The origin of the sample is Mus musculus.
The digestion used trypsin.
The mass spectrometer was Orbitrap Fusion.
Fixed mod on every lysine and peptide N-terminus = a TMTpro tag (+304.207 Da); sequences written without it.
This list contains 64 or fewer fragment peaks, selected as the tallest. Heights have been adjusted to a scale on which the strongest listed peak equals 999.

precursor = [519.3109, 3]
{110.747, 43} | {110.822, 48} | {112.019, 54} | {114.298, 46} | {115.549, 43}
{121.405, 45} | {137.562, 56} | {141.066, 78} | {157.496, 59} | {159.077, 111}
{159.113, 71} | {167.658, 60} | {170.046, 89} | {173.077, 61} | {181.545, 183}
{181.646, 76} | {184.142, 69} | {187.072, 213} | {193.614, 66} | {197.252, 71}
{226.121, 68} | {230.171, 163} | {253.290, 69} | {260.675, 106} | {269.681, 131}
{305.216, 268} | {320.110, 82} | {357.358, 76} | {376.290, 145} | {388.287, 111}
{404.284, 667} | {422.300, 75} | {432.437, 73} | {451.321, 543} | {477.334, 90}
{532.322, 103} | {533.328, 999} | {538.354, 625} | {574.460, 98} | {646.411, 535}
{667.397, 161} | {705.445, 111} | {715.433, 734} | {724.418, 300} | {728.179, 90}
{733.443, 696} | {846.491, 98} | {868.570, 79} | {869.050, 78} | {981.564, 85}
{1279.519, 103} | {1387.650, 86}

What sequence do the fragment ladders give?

The 3+ precursor at m/z 519.3109 corresponds to a neutral mass of 1554.911 Da.

y ions, from the C-terminus, starting at water plus a proton (19.018):
y1 451.321: +432.303 = K(+304.21)
y2 538.354: +87.033 = S
y3 667.397: +129.043 = E
y4 724.418: +57.021 = G
From the final y ion to the full peptide (MH+): 831.50 = an unresolved gap

b-ion series, N-terminus onward, starting at 1.007 (a proton):
b1 404.284: +403.277 = V with the terminal +304.21
b2 533.328: +129.044 = E
b3 646.411: +113.083 = L/I
b4 733.443: +87.032 = S

b 733.443 plus y 724.418 differs from the neutral mass plus two protons by 99.06 = V

Matched to VELSVGESK, 1554.911 Da calc. Telling L from I takes more than these masses.

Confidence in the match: 99%
Fragment annotation: int GE-28 at 159.077, int GE at 187.072, y2-18^2+ at 260.675, y2^2+ at 269.681, whole tag at 305.216, a1 at 376.290, b1 at 404.284, y1 at 451.321, b2 at 533.328, y2 at 538.354, b3 at 646.411, y3 at 667.397, a4 at 705.445, b4-18 at 715.433, y4 at 724.418, b4 at 733.443